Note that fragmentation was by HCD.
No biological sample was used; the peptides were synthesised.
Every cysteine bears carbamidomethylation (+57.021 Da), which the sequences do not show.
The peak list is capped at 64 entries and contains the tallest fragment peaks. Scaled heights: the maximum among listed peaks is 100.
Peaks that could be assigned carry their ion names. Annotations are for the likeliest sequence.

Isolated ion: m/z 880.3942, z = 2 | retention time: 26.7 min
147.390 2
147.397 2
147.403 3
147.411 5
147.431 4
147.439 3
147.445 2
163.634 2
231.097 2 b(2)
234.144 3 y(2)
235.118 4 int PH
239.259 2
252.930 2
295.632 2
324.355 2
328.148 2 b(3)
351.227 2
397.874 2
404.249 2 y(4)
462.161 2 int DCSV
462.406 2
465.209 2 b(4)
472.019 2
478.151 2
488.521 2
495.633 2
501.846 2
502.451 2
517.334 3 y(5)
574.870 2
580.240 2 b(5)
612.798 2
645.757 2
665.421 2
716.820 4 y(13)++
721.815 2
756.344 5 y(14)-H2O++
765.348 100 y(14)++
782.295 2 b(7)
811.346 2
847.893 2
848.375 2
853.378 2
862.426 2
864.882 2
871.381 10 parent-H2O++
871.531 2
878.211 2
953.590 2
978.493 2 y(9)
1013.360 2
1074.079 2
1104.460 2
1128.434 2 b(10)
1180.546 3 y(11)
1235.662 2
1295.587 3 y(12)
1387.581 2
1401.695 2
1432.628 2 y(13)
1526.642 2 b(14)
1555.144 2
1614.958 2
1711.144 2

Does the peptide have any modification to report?
No.

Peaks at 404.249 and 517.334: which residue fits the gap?
The distance between the peaks is 113.085, which fits the residue mass of leucine or isoleucine (L/I), 113.084.

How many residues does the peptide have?
A total of 16 residues.

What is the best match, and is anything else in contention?
TEPHDSDCSVDLGISK 99%

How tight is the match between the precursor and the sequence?
A theoretical m/z of 880.3938 puts the error at +0.5 ppm.

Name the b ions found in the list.
b2, b3, b4, b5, b7, b10 and b14.

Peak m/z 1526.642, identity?
At m/z 1526.642: b(14), corresponding to the first 14 residues (TEPHDSDCSVDLGI), charge 1+.